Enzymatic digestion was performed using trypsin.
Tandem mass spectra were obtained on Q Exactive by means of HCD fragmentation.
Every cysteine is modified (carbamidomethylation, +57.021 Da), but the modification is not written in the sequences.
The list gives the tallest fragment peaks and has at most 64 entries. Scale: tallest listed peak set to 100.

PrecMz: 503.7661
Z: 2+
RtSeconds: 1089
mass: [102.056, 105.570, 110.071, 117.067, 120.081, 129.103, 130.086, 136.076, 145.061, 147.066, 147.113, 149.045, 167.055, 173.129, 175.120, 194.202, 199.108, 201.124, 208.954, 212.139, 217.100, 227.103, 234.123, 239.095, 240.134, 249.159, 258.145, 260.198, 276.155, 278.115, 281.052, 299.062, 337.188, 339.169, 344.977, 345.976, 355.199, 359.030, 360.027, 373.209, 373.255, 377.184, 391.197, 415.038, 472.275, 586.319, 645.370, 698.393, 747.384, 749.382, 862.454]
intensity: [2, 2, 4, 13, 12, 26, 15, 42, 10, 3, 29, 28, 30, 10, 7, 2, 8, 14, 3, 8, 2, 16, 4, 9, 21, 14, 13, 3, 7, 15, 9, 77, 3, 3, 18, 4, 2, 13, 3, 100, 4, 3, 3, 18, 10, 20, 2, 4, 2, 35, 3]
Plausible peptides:
1) GSLYNVPEK	almost certain
Elemental formula: C45H71N11O15
Calculated monoisotopic mass: 1005.5131 Da
Mass error: +4.5 ppm
Backbone bonds with an ion: 7 of 8
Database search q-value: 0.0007
Stretches of unproven order: G1-S2
Peaks accounted for:
102.056	immonium E
117.067	a2
129.103	y1-H2O
130.086	y1-NH3
136.076	immonium Y
145.061	b2
147.113	y1
173.129	internal SL-CO
199.108	internal PE-CO
201.124	internal SL
227.103	internal PE
240.134	b3-H2O
258.145	b3
276.155	y2
278.115	internal YN
355.199	y3-H2O
373.209	y3
377.184	internal YNV
391.197	internal LYN
472.275	y4
586.319	y5
749.382	y6